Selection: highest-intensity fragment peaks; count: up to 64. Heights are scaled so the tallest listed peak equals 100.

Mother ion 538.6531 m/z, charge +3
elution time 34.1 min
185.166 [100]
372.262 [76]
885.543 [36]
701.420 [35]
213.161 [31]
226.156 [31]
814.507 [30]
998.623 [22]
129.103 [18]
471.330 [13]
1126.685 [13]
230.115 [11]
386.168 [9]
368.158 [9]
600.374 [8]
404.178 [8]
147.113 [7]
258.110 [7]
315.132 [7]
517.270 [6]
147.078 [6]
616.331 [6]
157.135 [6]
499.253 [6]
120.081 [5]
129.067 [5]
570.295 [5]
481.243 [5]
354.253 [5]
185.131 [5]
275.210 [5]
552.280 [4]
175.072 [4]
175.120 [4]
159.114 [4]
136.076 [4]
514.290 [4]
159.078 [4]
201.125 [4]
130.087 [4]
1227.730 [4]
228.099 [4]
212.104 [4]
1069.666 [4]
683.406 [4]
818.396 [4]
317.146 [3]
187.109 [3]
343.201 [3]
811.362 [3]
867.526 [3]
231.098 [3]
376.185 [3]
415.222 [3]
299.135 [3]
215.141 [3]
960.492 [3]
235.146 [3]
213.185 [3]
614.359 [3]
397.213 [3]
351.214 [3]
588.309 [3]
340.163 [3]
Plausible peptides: {"IVSSTGALALTEVPKK": "99%"}
Mods: none; Precursor error: -1.5 ppm; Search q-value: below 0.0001; Stretches of unproven order: I1-V2
What each peak is: a2 (185.166), y3 (372.262), y8 (885.543), y6 (701.420), b2 (213.161), int PK (226.156), y7 (814.507), y9 (998.623), y1-H2O (129.103), y4 (471.330), y11 (1126.685), int TGA (230.115), y5 (600.374), y1 (147.113), int SS-CO (147.078), b7 (616.331), int AL-CO (157.135), int GA (129.067), y3-H2O (354.253), int AL (185.131), y2 (275.210), int SS (175.072), int VS-CO (159.114), int TG (159.078), y1-NH3 (130.087), y12 (1227.730), int TGA-H2O (212.104), y10 (1069.666), y6-H2O (683.406), int STGA (317.146), int VS (187.109), int TGAL (343.201), y8-H2O (867.526), int TE (231.098), int ALTE (415.222), int LT (215.141), y6^2+ (351.214)

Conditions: Protease used: trypsin. Method used for fragmentation: HCD.